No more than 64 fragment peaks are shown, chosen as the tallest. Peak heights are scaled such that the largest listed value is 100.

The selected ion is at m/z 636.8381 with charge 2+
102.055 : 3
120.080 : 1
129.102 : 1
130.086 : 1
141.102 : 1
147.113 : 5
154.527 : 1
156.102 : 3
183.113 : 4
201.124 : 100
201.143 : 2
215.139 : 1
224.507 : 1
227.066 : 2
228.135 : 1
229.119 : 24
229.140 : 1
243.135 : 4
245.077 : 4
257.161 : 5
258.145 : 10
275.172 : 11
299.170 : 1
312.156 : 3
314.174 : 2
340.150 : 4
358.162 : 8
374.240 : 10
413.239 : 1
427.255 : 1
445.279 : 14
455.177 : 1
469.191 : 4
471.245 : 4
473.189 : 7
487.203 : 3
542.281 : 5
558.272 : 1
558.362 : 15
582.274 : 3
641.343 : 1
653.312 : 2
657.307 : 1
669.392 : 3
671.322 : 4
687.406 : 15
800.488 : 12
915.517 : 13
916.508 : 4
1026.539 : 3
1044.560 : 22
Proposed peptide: DIEDLELAVQK (prob. 99%)
Formula: C55H93N13O21; Precursor mass error: +0.6 ppm; Bond coverage: 9 of 10; Neutral mass: 1271.662 Da; Residues whose order the peaks leave open: D1-I2
Assignments:
102.055 : 3 imm(E)
120.080 : 1 ?
129.102 : 1 y1-18
130.086 : 1 y1-17
141.102 : 1 ?
147.113 : 5 y1
154.527 : 1 ?
156.102 : 3 ?
183.113 : 4 ?
201.124 : 100 a2
201.143 : 2 ?
215.139 : 1 int(IE-28)
224.507 : 1 ?
227.066 : 2 int(ED-18)
228.135 : 1 int(VQ)
229.119 : 24 b2
229.140 : 1 ?
243.135 : 4 int(IE)
245.077 : 4 int(ED)
257.161 : 5 y2-18
258.145 : 10 y2-17
275.172 : 11 y2
299.170 : 1 int(AVQ)
312.156 : 3 ?
314.174 : 2 int(ELA)
340.150 : 4 b3-18
358.162 : 8 b3
374.240 : 10 y3
413.239 : 1 int(ELAV)
427.255 : 1 int(LELA)
445.279 : 14 y4
455.177 : 1 b4-18
469.191 : 4 ?
471.245 : 4 int(IEDL)
473.189 : 7 b4
487.203 : 3 int(EDLE)
542.281 : 5 ?
558.272 : 1 ?
558.362 : 15 y5
582.274 : 3 ?
641.343 : 1 ?
653.312 : 2 ?
657.307 : 1 ?
669.392 : 3 y6-18
671.322 : 4 ?
687.406 : 15 y6
800.488 : 12 y7
915.517 : 13 y8
916.508 : 4 ?
1026.539 : 3 ?
1044.560 : 22 y9

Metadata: The sample was taken from Periplaneta americana. Conditions of this sample: material: brain tissue; treatment: commercial pesticide (Laxman Rekha). The protease here was trypsin. Acquisition: HCD on Q Exactive.